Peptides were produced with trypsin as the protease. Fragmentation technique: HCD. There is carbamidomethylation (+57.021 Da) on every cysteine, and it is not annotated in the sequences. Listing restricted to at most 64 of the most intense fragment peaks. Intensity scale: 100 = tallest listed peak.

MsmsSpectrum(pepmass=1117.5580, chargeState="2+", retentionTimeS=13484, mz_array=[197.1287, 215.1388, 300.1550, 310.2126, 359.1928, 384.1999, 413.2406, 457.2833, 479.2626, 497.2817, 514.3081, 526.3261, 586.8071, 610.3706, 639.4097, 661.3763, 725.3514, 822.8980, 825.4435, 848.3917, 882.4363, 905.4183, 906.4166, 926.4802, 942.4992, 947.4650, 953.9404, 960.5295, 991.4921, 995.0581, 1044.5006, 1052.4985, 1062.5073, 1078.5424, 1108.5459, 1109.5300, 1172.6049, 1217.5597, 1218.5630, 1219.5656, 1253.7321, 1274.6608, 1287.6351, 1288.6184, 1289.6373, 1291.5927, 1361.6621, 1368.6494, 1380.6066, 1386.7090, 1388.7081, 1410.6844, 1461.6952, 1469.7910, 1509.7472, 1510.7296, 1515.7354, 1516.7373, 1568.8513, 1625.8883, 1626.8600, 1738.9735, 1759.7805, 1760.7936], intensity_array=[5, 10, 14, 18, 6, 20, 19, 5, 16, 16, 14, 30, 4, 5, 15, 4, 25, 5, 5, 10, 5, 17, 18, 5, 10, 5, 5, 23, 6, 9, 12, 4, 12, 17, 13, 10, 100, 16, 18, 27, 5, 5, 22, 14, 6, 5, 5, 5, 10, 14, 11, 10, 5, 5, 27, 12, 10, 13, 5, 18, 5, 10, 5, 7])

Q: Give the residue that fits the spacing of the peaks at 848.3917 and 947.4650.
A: The peaks are 99.0733 apart, matching valine (V) with residue mass 99.0684.

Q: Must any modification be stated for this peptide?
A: Nope.

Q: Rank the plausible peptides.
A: LTIFDEEVDPDEGLFGPGRK, 0.99

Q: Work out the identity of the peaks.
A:
1172.60	y11
960.53	y9
1287.64	y12
310.21	b3-H2O
497.28	y5-NH3
300.16	EGL internal
1386.71	y13
514.31	y5
1108.55	prec-H2O++
1516.74	y14 13C
1044.50	b19++
1062.51	b9
1515.74	y14
942.50	y9-H2O
848.39	b7
215.14	b2
1760.79	y16 13C
953.94	y17++
197.13	b2-H2O
822.90	y15++
947.47	b8
1759.78	y16
457.28	y4
1052.50	y19-NH3++
661.38	y6
586.81	y11++